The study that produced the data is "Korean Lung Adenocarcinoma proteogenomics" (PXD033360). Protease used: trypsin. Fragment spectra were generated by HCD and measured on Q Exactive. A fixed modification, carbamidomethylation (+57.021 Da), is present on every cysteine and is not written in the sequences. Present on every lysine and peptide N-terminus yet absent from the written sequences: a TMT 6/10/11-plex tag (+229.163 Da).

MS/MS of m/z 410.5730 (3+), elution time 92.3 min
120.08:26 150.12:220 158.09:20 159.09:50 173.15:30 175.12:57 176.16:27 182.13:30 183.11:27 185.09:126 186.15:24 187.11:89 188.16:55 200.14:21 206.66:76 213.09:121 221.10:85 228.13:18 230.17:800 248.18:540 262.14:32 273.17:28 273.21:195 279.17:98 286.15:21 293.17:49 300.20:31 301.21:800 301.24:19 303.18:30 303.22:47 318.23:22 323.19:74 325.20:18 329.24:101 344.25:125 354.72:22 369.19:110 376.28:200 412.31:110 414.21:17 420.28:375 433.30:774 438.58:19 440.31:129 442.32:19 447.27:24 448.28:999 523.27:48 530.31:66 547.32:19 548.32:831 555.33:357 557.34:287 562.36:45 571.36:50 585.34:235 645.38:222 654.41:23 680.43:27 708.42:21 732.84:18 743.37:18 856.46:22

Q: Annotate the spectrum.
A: y1 = 376.28 | y2 = 433.30 | y3 = 548.32 | y4 = 645.38 | y4 2+ = 323.19 | b1 = 301.21 | b2 = 448.28 | b3 = 585.34 | b3 2+ = 293.17 | y3-H2O = 530.31 | a1 = 273.21 | a2 = 420.28 | a3 = 557.34 | internal PD-CO = 185.09 | internal PD = 213.09 | immonium F = 120.08 | cleaved tag = 230.17

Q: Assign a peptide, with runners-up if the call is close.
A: {"AFHPDGK": "secure, 99%"}

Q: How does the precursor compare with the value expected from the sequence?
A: Calculated m/z 410.5729 implies an error of +0.1 ppm.